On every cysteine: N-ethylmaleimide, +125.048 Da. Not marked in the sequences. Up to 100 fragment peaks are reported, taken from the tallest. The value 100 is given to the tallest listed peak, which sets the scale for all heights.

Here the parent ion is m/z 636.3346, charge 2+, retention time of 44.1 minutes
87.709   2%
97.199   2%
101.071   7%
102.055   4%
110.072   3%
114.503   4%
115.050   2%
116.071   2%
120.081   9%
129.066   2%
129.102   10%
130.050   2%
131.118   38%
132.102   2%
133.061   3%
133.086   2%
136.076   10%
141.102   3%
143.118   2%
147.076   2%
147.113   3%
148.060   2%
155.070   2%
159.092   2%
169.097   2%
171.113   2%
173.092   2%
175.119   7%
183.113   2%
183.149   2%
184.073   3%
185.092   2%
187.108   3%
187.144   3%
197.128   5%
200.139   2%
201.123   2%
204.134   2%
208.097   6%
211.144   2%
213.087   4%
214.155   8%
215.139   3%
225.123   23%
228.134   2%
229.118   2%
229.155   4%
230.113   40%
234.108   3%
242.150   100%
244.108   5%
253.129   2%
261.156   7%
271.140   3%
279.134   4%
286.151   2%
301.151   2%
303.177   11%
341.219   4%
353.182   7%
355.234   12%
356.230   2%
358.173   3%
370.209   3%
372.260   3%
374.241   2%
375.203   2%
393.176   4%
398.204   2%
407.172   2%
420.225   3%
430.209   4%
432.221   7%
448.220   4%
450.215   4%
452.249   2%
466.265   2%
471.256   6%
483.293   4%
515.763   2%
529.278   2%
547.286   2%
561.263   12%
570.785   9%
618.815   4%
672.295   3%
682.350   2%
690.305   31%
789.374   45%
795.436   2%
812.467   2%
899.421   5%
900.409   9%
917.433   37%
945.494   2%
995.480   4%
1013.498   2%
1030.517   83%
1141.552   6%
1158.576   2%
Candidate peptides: {"LQLQVEEEQR": 0.99}
Formula: C53H90N16O20
Share of listed intensity explained: 62%
Bonds covered: 9 of 9
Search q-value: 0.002
Source protein: Myosin-4 (unc-54, P02566)
Position in protein: 1662-1671
Precursor neutral mass: 1270.655 Da
Cleavage: one end was not made by the enzyme
What each peak is:
242.150: b2
1030.517: y8
789.374: y6
917.433: y7
690.305: y5
225.123: b2-NH3
561.263: y4
355.234: b3
303.177: y2
900.409: y7-NH3
570.785: y9-H2O++
214.155: a2
175.119: y1
432.221: y3
101.071: immonium Q
1141.552: y9-NH3
899.421: y7-H2O
341.219: int(LQV)
450.215: y7-H2O++
102.055: immonium E
483.293: b4
370.209: int(QLQ)
672.295: y5-H2O
1158.576: y9
201.123: int(VE-CO)
229.118: int(VE)
1013.498: y8-NH3
286.151: y2-NH3
228.134: int(QV)
200.139: int(QV-CO)
466.265: b4-NH3
515.763: y8++

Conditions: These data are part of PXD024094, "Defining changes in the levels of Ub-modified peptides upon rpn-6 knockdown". In terms of species, the sample is from Caenorhabditis elegans. Sample details: material: whole worms; genotype: wild type; time: day 5 of adulthood; extract: diGly (K-ε-GG) peptide enrichment; treatment: rpn-6 RNAi. Proteins were digested with trypsin. The spectra come from Q Exactive HF, and fragmentation was by HCD.